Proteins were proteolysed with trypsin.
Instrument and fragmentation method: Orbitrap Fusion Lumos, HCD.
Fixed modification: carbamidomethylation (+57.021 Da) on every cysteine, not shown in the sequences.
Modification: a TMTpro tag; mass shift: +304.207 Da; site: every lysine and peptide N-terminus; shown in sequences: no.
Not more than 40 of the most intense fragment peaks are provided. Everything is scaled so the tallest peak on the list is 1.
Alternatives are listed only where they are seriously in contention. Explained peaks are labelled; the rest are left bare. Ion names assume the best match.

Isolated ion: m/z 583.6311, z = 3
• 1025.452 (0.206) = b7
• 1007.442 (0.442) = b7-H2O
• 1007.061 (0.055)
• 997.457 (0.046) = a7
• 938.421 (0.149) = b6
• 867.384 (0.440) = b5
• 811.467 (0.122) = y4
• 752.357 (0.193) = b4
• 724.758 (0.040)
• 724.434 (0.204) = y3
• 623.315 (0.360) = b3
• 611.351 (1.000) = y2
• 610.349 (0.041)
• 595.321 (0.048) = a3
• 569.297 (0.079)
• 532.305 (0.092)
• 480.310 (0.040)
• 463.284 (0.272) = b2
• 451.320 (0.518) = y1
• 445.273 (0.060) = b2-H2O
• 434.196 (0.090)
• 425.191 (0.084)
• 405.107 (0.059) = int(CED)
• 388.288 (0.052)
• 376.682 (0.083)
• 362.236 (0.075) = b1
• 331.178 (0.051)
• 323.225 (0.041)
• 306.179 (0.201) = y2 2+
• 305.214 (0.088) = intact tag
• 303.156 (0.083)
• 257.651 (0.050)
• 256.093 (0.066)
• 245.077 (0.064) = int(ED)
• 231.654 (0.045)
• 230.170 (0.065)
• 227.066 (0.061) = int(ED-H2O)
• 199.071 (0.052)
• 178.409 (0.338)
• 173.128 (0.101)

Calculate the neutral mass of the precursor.
The expression (m/z − 1.00728) × 3 evaluates to 1747.871 Da.

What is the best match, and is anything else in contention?
GTCEDASLCK
How sure: 99%

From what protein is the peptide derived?
Leucine carboxyl methyltransferase 1 (LCMT1, Q9UIC8), residues 28 to 37.

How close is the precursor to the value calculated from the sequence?
The error is -0.9 ppm, given a calculated m/z of 583.6316.

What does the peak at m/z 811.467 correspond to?
At m/z 811.467 the ion is y4, which denotes the last 4 residues (SLCK), charge 1+.